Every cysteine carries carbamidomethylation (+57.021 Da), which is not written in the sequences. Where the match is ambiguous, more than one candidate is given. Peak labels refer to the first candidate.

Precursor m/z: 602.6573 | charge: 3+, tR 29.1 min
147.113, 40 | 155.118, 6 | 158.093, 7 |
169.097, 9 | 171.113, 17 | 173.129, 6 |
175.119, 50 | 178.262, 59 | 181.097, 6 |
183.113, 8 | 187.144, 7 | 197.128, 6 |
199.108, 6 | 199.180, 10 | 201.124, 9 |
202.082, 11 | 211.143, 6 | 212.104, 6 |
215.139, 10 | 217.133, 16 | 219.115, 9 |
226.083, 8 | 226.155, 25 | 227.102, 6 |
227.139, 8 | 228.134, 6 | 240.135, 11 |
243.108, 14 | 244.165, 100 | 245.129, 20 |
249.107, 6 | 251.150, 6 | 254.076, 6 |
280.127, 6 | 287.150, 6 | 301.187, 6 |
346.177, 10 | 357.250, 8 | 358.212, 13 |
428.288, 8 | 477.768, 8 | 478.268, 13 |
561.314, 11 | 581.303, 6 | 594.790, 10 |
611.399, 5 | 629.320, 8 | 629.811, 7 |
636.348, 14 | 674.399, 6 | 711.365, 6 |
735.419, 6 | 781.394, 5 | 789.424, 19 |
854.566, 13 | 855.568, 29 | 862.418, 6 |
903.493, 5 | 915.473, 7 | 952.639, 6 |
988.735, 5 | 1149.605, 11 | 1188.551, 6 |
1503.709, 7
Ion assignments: y(1) +K at 147.11, y(2) +P at 244.17, y(3) +L at 357.25, y(5)²⁺ +PF at 301.19, y(8) +SNT at 903.49, b(4) at 561.31, b(5) +I at 674.40, b(6) +D at 789.42, y(2)-H2O at 226.16, y(2)-NH3 at 227.14, b(2)-NH3 at 287.15, b(10)-NH3²⁺ at 594.79, internal TPF at 346.18, internal PFL at 358.21
Leading candidate: FREKIDNSNTPFLPK [99%]
Modifications: none
Formula: C82H128N22O24
Calculated mass: 1804.9472 Da
Mass error: +1.6 ppm
Intensity explained: 34%
Backbone bonds with an ion: 8 of 14
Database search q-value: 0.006
Protein: Exosome complex component 10 (EXOSC10, Q01780)
Residues: 187-201
Order not shown by the fragments: F1-K4, S8-T10, P11-F12

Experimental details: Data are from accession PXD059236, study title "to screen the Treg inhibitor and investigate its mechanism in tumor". The sample is from Homo sapiens. The study repurposes the cardiac glycoside Lanatoside C (Lac) as an inhibitor of the FOXP3/RUNX1 complex in regulatory T cells. Lac causes proteasomal degradation of RUNX1. To find the E3 ligase responsible, HEK293T cells expressing tagged RUNX1 were treated with MG132 and Lac, and RUNX1 immunoprecipitates (with IgG control) were analysed by IP-MS in three biological replicates. Sample conditions: strain: HEK293T expressing RUNX1-Clu-Myc; genotype: overexpression of RUNX1-Clu-Myc; treatment: MG132 then Lanatoside C; dose: MG132 5 µM; time: MG132 1 h, then Lanatoside C 6 h. Proteolysis: trypsin. Fragmentation was carried out by HCD, with Orbitrap Fusion Lumos as the instrument.